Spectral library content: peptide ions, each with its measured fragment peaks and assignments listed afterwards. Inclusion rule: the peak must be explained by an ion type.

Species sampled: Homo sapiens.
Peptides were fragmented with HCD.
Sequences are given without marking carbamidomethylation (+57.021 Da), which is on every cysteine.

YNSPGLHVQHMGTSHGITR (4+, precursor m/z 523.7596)
110.072 27 immonium H
136.076 100 immonium Y
155.082 5 PG internal
174.087 5 NS-28 internal
175.119 7 y1
202.082 5 NS internal
209.140 5 HV-28 internal
224.103 5 SPG-18 internal
237.135 4 HV internal
242.113 6 SPG internal
250.119 5 a2
261.087 17 b2-17
276.166 5 y2
278.113 27 b2
292.169 9 y5^2+
308.171 6 GLH internal
365.147 5 b3
365.195 5 HVQ internal
389.251 4 y3
405.224 7 PGLH internal
414.722 10 y8^2+
446.272 33 y4
480.240 13 y9^2+
487.577 13 y13^3+
544.280 11 y15^3+
548.770 14 y10^2+
576.630 46 y16^3+
583.331 12 y5
603.794 6 y11-18^2+
604.286 8 y11-17^2+
605.641 20 y17^3+
662.332 11 y12^2+
670.364 14 y6
730.863 16 y13^2+
771.412 8 y7
810.423 4 y8-18
815.913 11 y15^2+
828.432 42 y8
864.442 10 y16^2+
959.472 18 y9
1096.535 7 y10
1224.593 6 y11
Est. probability: 99%

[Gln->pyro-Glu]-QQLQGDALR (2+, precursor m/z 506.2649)
175.120 12 y1
187.072 3 DA internal
212.103 3 a2
240.099 34 b2
242.151 21 QL internal
288.204 4 y2
321.171 6 y6-18^2+
325.187 11 a3
330.176 3 y6^2+
353.184 27 b3
359.241 11 y3
370.210 6 QLQ internal
378.208 6 y7-17^2+
386.720 16 y7^2+
474.270 5 y4
481.244 4 b4
531.290 100 y5
642.322 15 y6-17
659.352 46 y6
772.435 12 y7
Est. probability: 99%

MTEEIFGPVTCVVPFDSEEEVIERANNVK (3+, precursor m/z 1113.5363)
120.081 8 immonium F
205.100 9 a2
215.085 12 b2-18
231.098 11 TE internal
233.096 21 b2
259.092 19 EE internal
262.085 7 TC internal
298.175 9 PVT internal
344.128 18 b3-18
360.140 34 TEE internal
361.152 14 VTC internal
362.135 14 b3
372.176 15 EEI internal
460.222 7 VTCV internal
463.184 11 a4
473.168 7 b4-18
473.225 18 TEEI internal
491.181 70 b4
557.277 13 PVTCV internal
576.272 20 a5
586.247 14 b5-18
604.270 24 b5
701.394 9 y6
733.332 8 b6-18
751.329 6 b6
938.458 50 y16^2+
943.531 8 y8
987.988 11 y17^2+
988.493 21 y17^2+ M+1
1037.515 7 y18^2+
1117.542 13 y19^2+
1168.063 22 y20^2+
1266.134 45 y22^2+
1294.649 57 y23^2+
1295.139 100 y23^2+ M+1
1368.177 44 y24^2+
1368.675 83 y24^2+ M+1
1424.694 6 y25^2+
1516.741 10 y13
1875.911 40 y16
Est. probability: 99%

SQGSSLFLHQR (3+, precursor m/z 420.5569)
110.073 16 immonium H
120.082 33 immonium F
158.094 5 y1-17
173.130 18 SL-28 internal
175.120 37 y1
198.089 5 b2-18
199.073 9 b2-17
201.125 6 SL internal
216.100 25 b2
220.624 11 y3^2+
233.166 14 LF-28 internal
251.152 10 LH internal
261.162 7 LF internal
266.127 6 HQ internal
277.167 6 y4^2+
286.153 10 y2-17
303.180 41 y2
343.129 5 b4-17
350.701 12 y5^2+
398.222 6 FLH internal
407.244 7 y6^2+
440.240 91 y3
536.299 6 y4-17
553.325 83 y4
683.368 8 y5-17
700.395 100 y5
813.479 15 y6
900.512 7 y7
Est. probability: 99%

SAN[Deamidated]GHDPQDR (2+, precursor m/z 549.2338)
110.072 6 immonium H
131.082 15 a2
158.092 3 y1-17
159.077 9 b2
167.094 1 GH-28 internal
175.119 22 y1
187.071 1 AN[Deamidated] internal
195.087 3 GH internal
253.094 7 HD internal
273.120 1 y2-17
290.146 5 y2
310.115 9 N[Deamidated]GH internal
384.175 18 y6^2+
412.686 27 y7^2+
418.204 1 y3
425.141 11 N[Deamidated]GHD internal
440.190 4 a5
450.177 3 b5-18
461.196 7 y8-18^2+
461.689 7 y8-17^2+
468.186 6 b5
470.200 74 y8^2+
496.713 4 y9-18^2+
498.231 4 y4-17
505.719 9 y9^2+
515.258 100 y4
540.230 27 precursor-18^2+
565.204 5 b6-18
583.213 20 b6
630.285 27 y5
767.341 8 y6
824.367 7 y7
922.367 3 y8-17
923.347 5 b9
939.389 16 y8
Est. probability: 99%